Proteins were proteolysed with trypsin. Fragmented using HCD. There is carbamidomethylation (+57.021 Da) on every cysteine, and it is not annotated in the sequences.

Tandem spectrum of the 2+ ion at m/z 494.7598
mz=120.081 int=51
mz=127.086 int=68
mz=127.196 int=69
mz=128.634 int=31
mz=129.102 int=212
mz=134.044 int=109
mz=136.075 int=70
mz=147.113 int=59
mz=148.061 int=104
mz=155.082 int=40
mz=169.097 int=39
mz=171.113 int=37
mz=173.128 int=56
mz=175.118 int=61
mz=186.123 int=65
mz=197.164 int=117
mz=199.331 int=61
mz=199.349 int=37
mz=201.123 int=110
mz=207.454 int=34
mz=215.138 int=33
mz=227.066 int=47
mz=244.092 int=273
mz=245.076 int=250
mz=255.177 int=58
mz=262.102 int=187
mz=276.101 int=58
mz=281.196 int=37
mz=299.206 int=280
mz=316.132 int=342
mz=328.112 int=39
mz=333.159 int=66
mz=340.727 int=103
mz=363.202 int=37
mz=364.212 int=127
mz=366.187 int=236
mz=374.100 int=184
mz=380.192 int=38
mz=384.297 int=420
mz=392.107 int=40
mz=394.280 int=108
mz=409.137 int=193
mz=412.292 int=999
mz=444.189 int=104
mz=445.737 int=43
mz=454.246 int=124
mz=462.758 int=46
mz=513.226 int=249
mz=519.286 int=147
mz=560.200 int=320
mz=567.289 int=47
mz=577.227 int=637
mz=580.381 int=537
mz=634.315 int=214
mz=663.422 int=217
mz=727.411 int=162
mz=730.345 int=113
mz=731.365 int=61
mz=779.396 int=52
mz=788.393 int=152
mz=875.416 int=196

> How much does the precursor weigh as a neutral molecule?
Neutral mass: 987.505 Da; formula: (m/z − 1.00728) × 2.

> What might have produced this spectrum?
KGLIPAM[+15.9949]QD
Reliability: 0.99

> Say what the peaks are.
[(134.044, "y1"), (169.097, "b2-NH3"), (171.113, "internal GL"), (186.123, "b2"), (244.092, "y2-H2O"), (245.076, "y2-NH3"), (255.177, "b5++"), (262.102, "y2"), (276.101, "internal M[+15.9949]Q"), (281.196, "b3-H2O"), (299.206, "b3"), (316.132, "internal PAM[+15.9949]"), (364.212, "b7++"), (384.297, "a4"), (392.107, "y3-NH3"), (394.280, "b4-H2O"), (409.137, "y3"), (412.292, "b4"), (444.189, "internal PAM[+15.9949]Q"), (462.758, "precursor-CH4SO++"), (513.226, "y5-CH4SO"), (560.200, "y5-NH3"), (577.227, "y5"), (580.381, "b6"), (663.422, "b7-CH4SO"), (727.411, "b7")]